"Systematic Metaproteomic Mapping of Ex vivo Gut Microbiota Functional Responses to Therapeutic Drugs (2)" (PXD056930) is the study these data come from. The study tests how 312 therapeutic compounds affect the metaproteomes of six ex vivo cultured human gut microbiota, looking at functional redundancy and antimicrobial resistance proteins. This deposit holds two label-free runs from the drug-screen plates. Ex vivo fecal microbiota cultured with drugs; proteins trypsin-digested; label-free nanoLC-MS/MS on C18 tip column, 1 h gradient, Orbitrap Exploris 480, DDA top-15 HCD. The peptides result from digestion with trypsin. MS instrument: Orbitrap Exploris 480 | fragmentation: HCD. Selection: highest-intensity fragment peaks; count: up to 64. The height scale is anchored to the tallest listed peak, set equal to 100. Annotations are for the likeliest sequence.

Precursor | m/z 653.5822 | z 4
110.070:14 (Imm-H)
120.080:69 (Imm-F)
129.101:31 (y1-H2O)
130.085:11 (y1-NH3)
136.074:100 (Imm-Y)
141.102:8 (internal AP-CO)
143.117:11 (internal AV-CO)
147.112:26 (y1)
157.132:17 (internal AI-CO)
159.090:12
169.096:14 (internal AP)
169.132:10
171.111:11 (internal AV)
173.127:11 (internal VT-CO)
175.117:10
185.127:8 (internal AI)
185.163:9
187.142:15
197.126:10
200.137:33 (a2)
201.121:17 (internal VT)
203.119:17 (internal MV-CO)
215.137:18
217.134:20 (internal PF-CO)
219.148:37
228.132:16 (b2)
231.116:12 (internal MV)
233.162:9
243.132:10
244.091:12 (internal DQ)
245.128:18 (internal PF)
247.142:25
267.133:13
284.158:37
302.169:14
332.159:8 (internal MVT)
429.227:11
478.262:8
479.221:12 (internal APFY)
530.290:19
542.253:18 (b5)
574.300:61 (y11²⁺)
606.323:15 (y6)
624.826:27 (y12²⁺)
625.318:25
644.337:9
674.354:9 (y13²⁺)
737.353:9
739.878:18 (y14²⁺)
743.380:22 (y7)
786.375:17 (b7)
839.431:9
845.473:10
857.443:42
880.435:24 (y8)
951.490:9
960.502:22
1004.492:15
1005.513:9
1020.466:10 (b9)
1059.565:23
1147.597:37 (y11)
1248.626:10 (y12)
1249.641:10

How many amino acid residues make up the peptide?
24 residues in total.

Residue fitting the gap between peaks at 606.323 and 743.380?
The observed gap, 137.057, agrees with the residue mass of histidine (H), 137.059.

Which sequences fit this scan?
NLDQAPFYAIMVTPAVHHTMGGIK
Probability correct: 99%

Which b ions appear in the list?
b2, b5, b7 and b9.

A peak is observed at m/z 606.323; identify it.
m/z 606.323 = y6; the last 6 residues (TMGGIK), charge 1+.

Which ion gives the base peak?
At m/z 136.074 the ion is Imm-Y, which denotes the immonium ion of tyrosine.

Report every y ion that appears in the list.
y1, y6, y7, y8, y11, y12, y13 and y14.